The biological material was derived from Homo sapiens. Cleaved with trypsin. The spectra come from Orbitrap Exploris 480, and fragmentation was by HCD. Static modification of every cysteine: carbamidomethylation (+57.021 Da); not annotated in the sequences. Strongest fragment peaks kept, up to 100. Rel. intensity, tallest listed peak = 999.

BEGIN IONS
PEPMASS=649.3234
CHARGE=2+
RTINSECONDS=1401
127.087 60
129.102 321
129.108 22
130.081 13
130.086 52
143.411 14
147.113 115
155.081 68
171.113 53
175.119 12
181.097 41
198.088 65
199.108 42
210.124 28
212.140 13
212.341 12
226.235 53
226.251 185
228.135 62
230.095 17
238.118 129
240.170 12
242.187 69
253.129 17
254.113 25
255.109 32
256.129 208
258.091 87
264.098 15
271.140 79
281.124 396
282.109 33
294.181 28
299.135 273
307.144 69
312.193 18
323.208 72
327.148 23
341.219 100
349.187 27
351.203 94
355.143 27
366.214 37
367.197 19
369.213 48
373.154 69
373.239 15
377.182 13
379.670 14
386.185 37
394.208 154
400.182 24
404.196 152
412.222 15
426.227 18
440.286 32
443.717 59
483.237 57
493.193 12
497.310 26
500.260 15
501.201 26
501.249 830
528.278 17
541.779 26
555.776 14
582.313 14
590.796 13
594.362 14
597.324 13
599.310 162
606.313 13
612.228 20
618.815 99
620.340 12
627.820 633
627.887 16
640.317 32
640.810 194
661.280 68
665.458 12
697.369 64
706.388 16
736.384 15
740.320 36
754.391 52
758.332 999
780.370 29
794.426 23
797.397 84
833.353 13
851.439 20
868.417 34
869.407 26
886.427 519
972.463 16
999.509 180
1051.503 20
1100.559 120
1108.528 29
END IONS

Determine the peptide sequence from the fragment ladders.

The precursor is at m/z 649.3234, its charge is 2+, and its neutral mass is 1296.632 Da.

The y ladder begins at 19.018 (water plus a proton) and is read from the C-terminus:
y1 147.113: +128.095 = K
y2 307.144: +160.031 = C(+57.02)
y3 404.196: +97.052 = P
y4 501.249: +97.053 = P
y5 661.280: +160.031 = C(+57.02)
y6 758.332: +97.052 = P
y7 886.427: +128.095 = K
y8 999.509: +113.082 = L/I
y9 1100.559: +101.050 = T
Difference between MH+ and the last y ion: 197.08 = a gap, not read here

b series, N-terminal residue first, counted from a proton (1.007):
b? 198.088: +197.081 = a gap, not read here
b? 299.135: +101.047 = T
b? 412.222: +113.087 = L/I
b? 797.397: +385.175 = a gap, not read here

So far the sequence reads (197.081 Da)TLKPCPPCK, with masses in place of the unread parts. Any L could be I.

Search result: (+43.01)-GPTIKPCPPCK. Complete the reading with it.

(+43.01)-GP accounts for the 197.081 gap (calc. 197.080).
Its calculated mass is 1296.632 Da, and the precursor gives 1296.632.

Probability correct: 90%
Fragment assignments: 129.102 y1-H2O, 130.086 y1-NH3, 147.113 y1, 171.113 internal PT-CO, 181.097 internal PT-H2O, 198.088 b2, 199.108 internal PT, 230.095 internal PC-CO, 242.187 internal IK, 258.091 internal PC, 271.140 a3, 281.124 b3-H2O, 294.181 internal PTI-H2O, 299.135 b3, 307.144 y2, 312.193 internal PTI, 355.143 internal PCP, 379.670 y6++, 386.185 y3-H2O, 394.208 b4-H2O, 404.196 y3, 412.222 b4, 440.286 internal PTIK, 443.717 y7++, 483.237 y4-H2O, 500.260 y8++, 501.249 y4, 541.779 y9-H2O++, 590.796 y10-NH3++, 599.310 y10++, 612.228 internal PCPPC, 620.340 b6-NH3, 640.317 precursor-H2O++, 640.810 precursor-NH3++, 661.280 y5, 697.369 internal PTIKPC, 758.332 y6, 780.370 b7-NH3, 797.397 b7, 869.407 y7-NH3, 886.427 y7, 999.509 y8, 1100.559 y9